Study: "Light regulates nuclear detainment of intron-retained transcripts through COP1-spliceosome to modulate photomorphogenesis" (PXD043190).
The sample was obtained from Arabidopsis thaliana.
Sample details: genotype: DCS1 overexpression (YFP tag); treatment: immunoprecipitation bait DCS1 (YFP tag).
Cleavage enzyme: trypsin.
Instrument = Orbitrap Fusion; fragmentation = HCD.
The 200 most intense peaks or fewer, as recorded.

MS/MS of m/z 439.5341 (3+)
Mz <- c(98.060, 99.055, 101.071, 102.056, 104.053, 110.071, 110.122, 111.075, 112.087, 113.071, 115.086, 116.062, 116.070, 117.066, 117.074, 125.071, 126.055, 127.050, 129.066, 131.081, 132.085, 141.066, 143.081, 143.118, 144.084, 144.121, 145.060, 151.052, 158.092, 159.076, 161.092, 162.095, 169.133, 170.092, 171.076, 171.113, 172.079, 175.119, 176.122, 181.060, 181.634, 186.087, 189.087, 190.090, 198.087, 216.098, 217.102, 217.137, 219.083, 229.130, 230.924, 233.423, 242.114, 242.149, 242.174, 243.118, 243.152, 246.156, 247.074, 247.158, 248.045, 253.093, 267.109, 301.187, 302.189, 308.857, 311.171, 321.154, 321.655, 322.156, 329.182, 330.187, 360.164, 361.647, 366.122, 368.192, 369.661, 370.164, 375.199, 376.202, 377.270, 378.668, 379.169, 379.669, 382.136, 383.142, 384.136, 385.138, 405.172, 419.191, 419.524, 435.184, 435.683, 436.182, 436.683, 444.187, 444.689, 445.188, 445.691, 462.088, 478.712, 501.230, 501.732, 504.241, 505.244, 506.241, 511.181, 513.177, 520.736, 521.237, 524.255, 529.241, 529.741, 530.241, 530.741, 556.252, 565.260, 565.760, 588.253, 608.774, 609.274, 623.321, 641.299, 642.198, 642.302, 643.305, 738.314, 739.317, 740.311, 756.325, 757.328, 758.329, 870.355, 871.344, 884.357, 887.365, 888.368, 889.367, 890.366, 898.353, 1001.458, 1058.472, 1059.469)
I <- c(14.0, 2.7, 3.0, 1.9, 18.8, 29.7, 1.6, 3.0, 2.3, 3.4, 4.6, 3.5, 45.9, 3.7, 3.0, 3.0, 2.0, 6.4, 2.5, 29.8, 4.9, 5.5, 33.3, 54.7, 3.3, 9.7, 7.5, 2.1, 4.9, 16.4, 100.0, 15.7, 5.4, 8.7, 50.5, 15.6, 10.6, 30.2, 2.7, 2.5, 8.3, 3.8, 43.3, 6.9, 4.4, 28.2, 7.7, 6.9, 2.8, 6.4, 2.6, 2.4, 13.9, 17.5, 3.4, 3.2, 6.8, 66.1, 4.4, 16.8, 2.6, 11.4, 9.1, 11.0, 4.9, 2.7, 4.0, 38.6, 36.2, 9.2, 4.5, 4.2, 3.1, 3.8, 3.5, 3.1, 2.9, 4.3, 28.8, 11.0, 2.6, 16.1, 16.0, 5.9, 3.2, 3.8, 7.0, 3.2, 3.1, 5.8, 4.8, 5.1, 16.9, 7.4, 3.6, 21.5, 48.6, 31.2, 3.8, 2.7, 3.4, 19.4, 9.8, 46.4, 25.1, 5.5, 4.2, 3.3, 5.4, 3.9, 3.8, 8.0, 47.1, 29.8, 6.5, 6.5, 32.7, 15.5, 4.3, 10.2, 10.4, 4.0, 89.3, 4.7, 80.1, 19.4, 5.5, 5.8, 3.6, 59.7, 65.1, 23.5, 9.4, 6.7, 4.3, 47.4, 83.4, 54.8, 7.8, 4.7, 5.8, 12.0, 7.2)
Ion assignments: 101.071 (int(AG-CO)), 102.056 (Imm-E), 104.053 (Imm-M), 110.071 (Imm-H), 111.075 (Imm-H 13C), 112.087 (Imm-R-NH3), 129.066 (int(AG)), 131.081 (int(SA-CO)), 132.085 (int(SA-CO) 13C), 141.066 (int(SA-H2O)), 143.118 (int(GI-CO)), 144.121 (int(GI-CO) 13C), 158.092 (y1-NH3), 159.076 (int(SA)), 161.092 (a2), 162.095 (a2 13C), 171.076 (b2-H2O), 171.113 (int(GI)), 172.079 (b2-H2O 13C), 175.119 (y1), 176.122 (y1 13C), 189.087 (b2), 190.090 (b2 13C), 198.087 (int(SAG-H2O)), 216.098 (int(SAG)), 217.102 (int(SAG) 13C), 229.130 (y2-NH3), 242.114 (b3-H2O), 242.149 (int(AGI)), 243.118 (b3-H2O 13C), 243.152 (int(AGI) 13C), 246.156 (y2), 247.074 (int(MD)), 247.158 (y2 13C), 253.093 (int(DH)), 267.109 (int(HE)), 321.154 (y5++), 329.182 (int(SAGI)), 369.661 (y6-H2O++), 375.199 (y3), 376.202 (y3 13C), 378.668 (y6++), 382.136 (int(DHE)), 384.136 (int(MDH)), 385.138 (int(MDH) 13C), 435.184 (y7-H2O++), 444.187 (y7++), 504.241 (y4), 505.244 (y4 13C), 511.181 (int(DHEE)), 513.177 (int(MDHE)), 529.241 (y9++), 641.299 (y5), 738.314 (y6-H2O), 756.325 (y6), 887.365 (y7)
First choice: TSAGIMDHEEAR (99%)
Mass error: -1.7 ppm
Cleavages seen: 9 of 11
Peptide ends: one end was not made by the enzyme